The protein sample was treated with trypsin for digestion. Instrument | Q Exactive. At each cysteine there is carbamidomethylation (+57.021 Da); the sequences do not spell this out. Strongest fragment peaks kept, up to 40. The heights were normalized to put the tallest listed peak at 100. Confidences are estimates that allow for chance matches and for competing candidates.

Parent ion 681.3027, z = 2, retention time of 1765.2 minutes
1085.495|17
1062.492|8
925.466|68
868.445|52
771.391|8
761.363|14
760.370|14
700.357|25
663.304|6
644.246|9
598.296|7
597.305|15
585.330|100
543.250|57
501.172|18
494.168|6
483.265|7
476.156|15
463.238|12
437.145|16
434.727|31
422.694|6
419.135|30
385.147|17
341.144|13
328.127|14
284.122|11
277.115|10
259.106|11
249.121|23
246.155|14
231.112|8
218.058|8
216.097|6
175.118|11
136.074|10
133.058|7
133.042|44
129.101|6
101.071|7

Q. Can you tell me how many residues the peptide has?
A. Number of residues: 12.

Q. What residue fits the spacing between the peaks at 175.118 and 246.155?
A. The distance between the peaks is 71.037, which fits the residue mass of alanine (A), 71.037.

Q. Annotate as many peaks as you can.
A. 175.118 (y1 +R), 246.155 (y2 +A), 585.330 (y5 +PEI), 700.357 (y6 +D), 771.391 (y7 +A), 868.445 (y8 +P), 434.727 (y8^2+), 925.466 (y9 +G), 463.238 (y9^2+), 1085.495 (y10 +C), 543.250 (y10^2+), 277.115 (b2 +EF), 437.145 (b3 +C), 494.168 (b4 +G), 259.106 (b2-H2O), 419.135 (b3-H2O), 476.156 (b4-H2O), 644.246 (b6-H2O), 249.121 (a2), 218.058 (int. CG), 284.122 (int. PAD), 341.144 (int. GPAD), 133.042 (imm C(cam))

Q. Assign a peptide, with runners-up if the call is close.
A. {"EFCGPADPEIAR": "99%"}

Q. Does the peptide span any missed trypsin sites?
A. No missed sites.

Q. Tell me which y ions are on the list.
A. y1, y2, y5, y6, y7, y8, y9 and y10.